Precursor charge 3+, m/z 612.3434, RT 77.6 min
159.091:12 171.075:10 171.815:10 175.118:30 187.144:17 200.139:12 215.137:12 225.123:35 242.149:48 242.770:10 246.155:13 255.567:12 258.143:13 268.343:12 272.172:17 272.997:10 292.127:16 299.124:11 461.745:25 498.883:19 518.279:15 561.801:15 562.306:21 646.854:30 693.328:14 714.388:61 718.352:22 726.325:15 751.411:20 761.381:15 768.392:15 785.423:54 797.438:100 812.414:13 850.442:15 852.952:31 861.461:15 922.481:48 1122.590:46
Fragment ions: y1 +R at 175.118; y6 at 714.388; y7 +A at 785.423; y8 +H at 922.481; y8^2 at 461.745; y10 +SL at 1122.590; y10^2 at 561.801; y12^2 +AV at 646.854; y15^2 +STL at 797.438; y16^2 +Q at 861.461; b2 +LQ at 242.149; y7-NH3 at 768.392; y16-NH3^2 at 852.952; b2-NH3 at 225.123; internal TL-CO at 187.144; internal TL at 215.137; internal AVS at 258.143; y10^2 isotope at 562.306
Likeliest peptide: LQSTLAVSLHAPNQSLR
Estimated confidence: confident
Molecular formula: C79H135N25O25 | Mass error: +1.2 ppm | Matched intensity: 68% | Bond coverage: 8 of 16 | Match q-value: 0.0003 | Protein: Radical SAM superfamily protein (At2g39670, F4IVY6) | Observed mass: 1834.008 Da

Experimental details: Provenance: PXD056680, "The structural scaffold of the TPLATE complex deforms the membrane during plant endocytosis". The origin of the sample is Arabidopsis thaliana. The study determines the structure and flexibility of the plant TPLATE endocytic complex by integrative structural approaches including crosslinking mass spectrometry. Protein digestion was performed with trypsin.